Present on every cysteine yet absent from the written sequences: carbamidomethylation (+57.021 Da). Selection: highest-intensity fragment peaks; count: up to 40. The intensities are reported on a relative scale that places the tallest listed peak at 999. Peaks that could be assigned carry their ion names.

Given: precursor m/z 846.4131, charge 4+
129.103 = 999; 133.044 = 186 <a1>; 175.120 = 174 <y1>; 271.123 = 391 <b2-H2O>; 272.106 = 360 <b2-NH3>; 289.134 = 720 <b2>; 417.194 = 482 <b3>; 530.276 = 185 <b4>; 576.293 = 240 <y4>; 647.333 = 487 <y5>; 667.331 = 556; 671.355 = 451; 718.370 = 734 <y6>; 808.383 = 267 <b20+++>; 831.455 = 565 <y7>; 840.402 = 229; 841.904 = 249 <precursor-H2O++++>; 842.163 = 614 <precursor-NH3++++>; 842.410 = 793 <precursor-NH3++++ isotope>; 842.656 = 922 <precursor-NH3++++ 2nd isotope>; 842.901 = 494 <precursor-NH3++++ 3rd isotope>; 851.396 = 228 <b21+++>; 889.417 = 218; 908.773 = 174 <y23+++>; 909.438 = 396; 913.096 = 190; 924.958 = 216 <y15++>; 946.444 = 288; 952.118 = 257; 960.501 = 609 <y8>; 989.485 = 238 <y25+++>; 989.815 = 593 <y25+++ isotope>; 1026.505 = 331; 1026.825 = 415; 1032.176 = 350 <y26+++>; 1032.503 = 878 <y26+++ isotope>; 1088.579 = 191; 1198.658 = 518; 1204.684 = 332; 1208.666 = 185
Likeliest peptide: CKQLESTQTESNKKMEENEKELAACQLR
Match confidence: fairly confident
Other contenders: -
Chemical formula: C136H232N42O52S3
Monoisotopic mass: 3381.5963 Da
Error: +8.0 ppm
Share of listed intensity explained: 67%
From protein: Kinesin-1 heavy chain (KIF5B, P33176)
Precursor neutral mass: 3381.623 Da

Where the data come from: Source species: Homo sapiens. The sample was digested using trypsin. Ion dissociation was performed by HCD.